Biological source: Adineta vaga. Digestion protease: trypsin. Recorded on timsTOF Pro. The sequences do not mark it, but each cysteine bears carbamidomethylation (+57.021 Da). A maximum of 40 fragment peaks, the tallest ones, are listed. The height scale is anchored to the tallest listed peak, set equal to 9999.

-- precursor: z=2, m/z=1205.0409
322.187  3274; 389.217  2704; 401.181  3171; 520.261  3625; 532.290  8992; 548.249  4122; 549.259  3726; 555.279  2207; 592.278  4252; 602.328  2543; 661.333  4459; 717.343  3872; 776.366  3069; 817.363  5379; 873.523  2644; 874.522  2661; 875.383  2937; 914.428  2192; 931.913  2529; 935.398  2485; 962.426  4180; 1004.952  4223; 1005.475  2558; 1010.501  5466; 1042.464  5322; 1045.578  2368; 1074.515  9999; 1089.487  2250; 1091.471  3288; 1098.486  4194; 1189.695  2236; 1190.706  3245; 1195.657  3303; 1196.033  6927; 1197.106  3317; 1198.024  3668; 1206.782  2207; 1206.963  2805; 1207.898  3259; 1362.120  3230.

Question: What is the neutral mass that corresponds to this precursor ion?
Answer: M = (m/z − 1.00728) × 2 = 2408.067 Da.

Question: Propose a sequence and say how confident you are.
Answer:
- DVWFLDHEYLENMYTMFR 0.99

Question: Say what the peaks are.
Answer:
- 322.187: y2
- 717.343: y5
- 962.426: y7
- 1091.471: y8
- 817.363: y12^2
- 1004.952: y15^2
- 401.181: b3
- 548.249: b4
- 661.333: b5
- 776.366: b6
- 1042.464: b8
- 1089.487: y16-NH3^2
- 1196.033: p-H2O^2

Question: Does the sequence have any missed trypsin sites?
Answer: None were missed.